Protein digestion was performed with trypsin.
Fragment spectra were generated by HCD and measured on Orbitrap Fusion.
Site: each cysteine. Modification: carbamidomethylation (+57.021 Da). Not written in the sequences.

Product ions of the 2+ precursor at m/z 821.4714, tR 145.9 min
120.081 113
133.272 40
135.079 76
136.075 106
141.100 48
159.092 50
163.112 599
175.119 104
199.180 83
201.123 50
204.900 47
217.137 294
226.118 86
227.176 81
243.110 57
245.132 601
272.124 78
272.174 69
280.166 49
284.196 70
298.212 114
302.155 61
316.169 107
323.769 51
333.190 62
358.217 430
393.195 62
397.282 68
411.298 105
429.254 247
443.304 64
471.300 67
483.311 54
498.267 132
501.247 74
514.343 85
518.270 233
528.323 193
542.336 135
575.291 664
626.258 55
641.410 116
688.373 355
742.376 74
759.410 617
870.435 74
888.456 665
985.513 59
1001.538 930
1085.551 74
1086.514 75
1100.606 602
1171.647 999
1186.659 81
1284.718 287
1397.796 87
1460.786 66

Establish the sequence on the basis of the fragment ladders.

The precursor sits at m/z 821.4714 with charge 2+, so the neutral mass is 1640.928 Da.

y-ion ladder, read starting at the C-terminus, from H2O plus a proton (19.018):
y1 175.119: +156.101 = R
y3 333.190: +158.071 = maybe A + S, or G + T; order not shown
y5 518.270: +185.080 = maybe A + N, or G + Q; order not shown
y6 575.291: +57.021 = G
y7 688.373: +113.082 = L/I
y8 759.410: +71.037 = A
y9 888.456: +129.046 = E
y10 1001.538: +113.082 = L/I
y11 1100.606: +99.068 = V
y12 1171.647: +71.041 = A
y13 1284.718: +113.071 = L/I
y14 1397.796: +113.078 = L/I
From the last y ion to the whole peptide (MH+): 244.14 = maybe F + P, or L/I + M; order not shown

Series: b; read from: N-terminus; start: a proton (1.007):
b2 245.132: +244.125 = maybe F + P, or L/I + M; order not shown
b3 358.217: +113.085 = L/I
b4 471.300: +113.083 = L/I
b5 542.336: +71.036 = A
b6 641.410: +99.074 = V

Partial sequence: (244.125 Da)LLAVLEALG(185.080 Da)(158.071 Da)R. Read L as L or I.

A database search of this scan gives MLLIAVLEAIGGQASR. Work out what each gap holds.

244.125 = ML (calculated 244.125)
185.080 = GQ (calculated 185.080)
158.071 = AS (calculated 158.069)
Whole peptide: calculated 1640.928 Da, measured 1640.928.

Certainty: 99%
Identified fragments: 175.119: y1, 333.190: y3, 518.270: y5, 575.291: y6, 688.373: y7, 759.410: y8, 888.456: y9, 1001.538: y10, 1100.606: y11, 1171.647: y12, 1284.718: y13, 1397.796: y14, 245.132: b2, 358.217: b3, 471.300: b4, 542.336: b5, 641.410: b6, 501.247: y5-NH3, 742.376: y8-NH3, 870.435: y9-H2O, 217.137: a2, 443.304: a4, 514.343: a5, 199.180: LL-CO internal, 227.176: LL internal, 243.110: GGQ internal, 284.196: IAV internal, 298.212: LIA internal, 397.282: LIAV internal, 411.298: LLIA internal